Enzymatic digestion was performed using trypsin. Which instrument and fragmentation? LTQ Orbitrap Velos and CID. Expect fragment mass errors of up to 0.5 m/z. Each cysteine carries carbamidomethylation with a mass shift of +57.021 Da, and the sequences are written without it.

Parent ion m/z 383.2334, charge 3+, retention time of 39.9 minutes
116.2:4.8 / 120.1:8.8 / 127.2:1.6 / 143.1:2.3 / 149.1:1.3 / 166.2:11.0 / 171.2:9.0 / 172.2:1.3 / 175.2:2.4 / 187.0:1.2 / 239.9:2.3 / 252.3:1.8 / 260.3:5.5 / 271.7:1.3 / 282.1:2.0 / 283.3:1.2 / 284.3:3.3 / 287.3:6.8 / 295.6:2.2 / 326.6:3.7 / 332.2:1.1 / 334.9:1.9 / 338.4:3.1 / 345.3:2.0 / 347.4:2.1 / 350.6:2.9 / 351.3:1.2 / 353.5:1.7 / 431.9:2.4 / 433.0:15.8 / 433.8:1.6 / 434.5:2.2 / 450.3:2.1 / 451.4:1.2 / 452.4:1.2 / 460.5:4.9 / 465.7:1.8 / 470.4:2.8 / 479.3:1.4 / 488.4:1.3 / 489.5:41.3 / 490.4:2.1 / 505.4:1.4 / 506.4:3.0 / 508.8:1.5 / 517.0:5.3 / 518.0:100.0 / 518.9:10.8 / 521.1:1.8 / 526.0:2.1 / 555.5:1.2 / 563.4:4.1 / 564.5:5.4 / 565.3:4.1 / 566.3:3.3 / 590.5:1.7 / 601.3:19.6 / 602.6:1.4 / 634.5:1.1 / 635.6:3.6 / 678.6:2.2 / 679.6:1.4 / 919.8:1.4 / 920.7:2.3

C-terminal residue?
Residue: proline (P).

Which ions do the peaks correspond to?
116.2 (y1), 239.9 (y4^2+), 678.6 (y6), 433.0 (y8^2+), 489.5 (y9^2+), 518.0 (y10^2+), 171.2 (b2), 284.3 (b3), 470.4 (b5), 517.0 (b10^2+), 143.1 (a2)

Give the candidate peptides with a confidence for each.
LGISVLSKPHP (0.99)

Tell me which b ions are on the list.
b2, b3, b5 and b10.

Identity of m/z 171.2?
That peak, m/z 171.2, is b2: the first 2 residues (LG), charge 1+.

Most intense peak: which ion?
Assignment for m/z 518.0: y10^2+, i.e. the last 10 residues (GISVLSKPHP), charge 2+.